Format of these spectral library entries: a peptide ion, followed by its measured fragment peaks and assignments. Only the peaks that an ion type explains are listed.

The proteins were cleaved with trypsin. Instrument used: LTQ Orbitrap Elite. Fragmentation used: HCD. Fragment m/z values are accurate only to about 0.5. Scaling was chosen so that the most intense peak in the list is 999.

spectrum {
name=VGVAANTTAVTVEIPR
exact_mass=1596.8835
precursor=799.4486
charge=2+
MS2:
157.0[274] (b2)
228.1[394] (a3)
256.1[754] (b3)
272.2[415] (y2)
327.3[239] (b4)
370.2[272] (a5)
385.3[544] (y3)
512.1[239] (b6)
514.3[337] (y4)
613.3[340] (b7 or y5)
663.0[254] (y13-H2O²⁺)
714.5[889] (y6)
813.5[433] (y7)
884.6[953] (y8)
885.6[412] (y8 13C)
985.6[647] (y9)
1086.6[620] (y10)
1087.7[533] (y10 13C)
1183.6[349] (y11-NH3)
1200.7[999] (y11)
1201.7[548] (y11 13C)
1271.8[838] (y12)
1272.9[509] (y12 13C)
1342.8[234] (y13)
}
Conf.: confident, 99%

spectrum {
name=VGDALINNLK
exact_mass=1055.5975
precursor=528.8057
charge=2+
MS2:
129.1[268] (a2 or y1-H2O)
147.0[199] (y1)
157.0[418] (b2)
244.1[170] (a3)
272.1[531] (b3)
343.2[261] (b4)
357.1[216] (y3-NH3)
428.3[163] (a5)
456.2[233] (b5)
488.3[525] (y4)
601.4[936] (y5)
602.4[214] (y5 13C)
714.5[645] (y6)
715.5[255] (y6 13C)
785.6[412] (y7)
786.5[155] (y7 13C)
900.6[446] (y8)
901.6[180] (y8 13C)
957.6[999] (y9)
958.6[368] (y9 13C)
}
Conf.: confident, 99%

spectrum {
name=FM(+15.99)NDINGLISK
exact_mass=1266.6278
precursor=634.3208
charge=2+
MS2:
129.1[147] (y1-H2O)
147.1[155] (y1)
234.2[410] (y2)
295.2[317] (b2)
347.2[208] (y3)
517.4[134] (y5)
524.3[153] (b4)
560.9[245] (y10²⁺)
631.4[320] (y6)
744.6[281] (y7)
859.6[183] (y8)
956.6[124] (y9-NH3)
973.6[999] (y9)
974.6[423] (y9 13C)
}
Conf.: confident, 99%